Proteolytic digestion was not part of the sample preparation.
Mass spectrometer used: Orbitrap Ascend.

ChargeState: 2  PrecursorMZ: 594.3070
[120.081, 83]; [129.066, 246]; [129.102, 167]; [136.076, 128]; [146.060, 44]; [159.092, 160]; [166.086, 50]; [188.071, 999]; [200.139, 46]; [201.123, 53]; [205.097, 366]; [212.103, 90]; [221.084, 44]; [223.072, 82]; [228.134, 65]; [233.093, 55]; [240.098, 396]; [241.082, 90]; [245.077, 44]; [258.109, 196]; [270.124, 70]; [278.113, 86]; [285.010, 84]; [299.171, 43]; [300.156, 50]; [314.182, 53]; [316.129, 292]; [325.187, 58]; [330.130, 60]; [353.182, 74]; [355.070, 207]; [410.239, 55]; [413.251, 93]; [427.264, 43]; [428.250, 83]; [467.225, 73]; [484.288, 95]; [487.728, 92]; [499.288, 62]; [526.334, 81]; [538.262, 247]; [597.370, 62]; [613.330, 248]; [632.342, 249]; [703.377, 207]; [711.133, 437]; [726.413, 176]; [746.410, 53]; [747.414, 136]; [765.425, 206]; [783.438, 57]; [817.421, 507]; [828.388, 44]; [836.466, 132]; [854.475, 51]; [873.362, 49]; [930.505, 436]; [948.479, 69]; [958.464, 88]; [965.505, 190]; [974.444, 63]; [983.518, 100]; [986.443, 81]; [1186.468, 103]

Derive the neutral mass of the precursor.
1186.599 Da; that is (m/z − 1.00728) times 2.

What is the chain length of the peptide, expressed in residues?
The peptide has 10 residues.

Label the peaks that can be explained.
205.097 y_1 +W, 632.342 y_5, 703.377 y_6 +A, 817.421 y_7 +N, 930.505 y_8 +I, 258.109 b_2 +EQ, 783.438 b_7, 854.475 b_8 +A, 983.518 b_9 +E, 316.129 y_2-H2O, 240.098 b_2-H2O, 241.082 b_2-NH3, 353.182 b_3-H2O, 467.225 b_4-H2O, 538.262 b_5-H2O, 765.425 b_7-H2O, 836.466 b_8-H2O, 965.505 b_9-H2O, 200.139 internal AK, 228.134 internal IN, 299.171 internal INA, 300.156 internal VAE, 314.182 internal NAK, 413.251 internal NAKV, 427.264 internal INAK, 428.250 internal KVAE, 159.092 immonium W

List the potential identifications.
EQINAKVAEW
Confidence in the match: 99%

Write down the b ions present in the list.
b2, b7, b8 and b9.

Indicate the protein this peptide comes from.
RuvB-like 2 (RUVBL2, Q9Y230), residues 274 to 283.

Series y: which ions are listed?
y1, y5, y6, y7 and y8.

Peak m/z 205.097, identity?
At m/z 205.097 the ion is y_1, which denotes the last residue (W), charge 1+.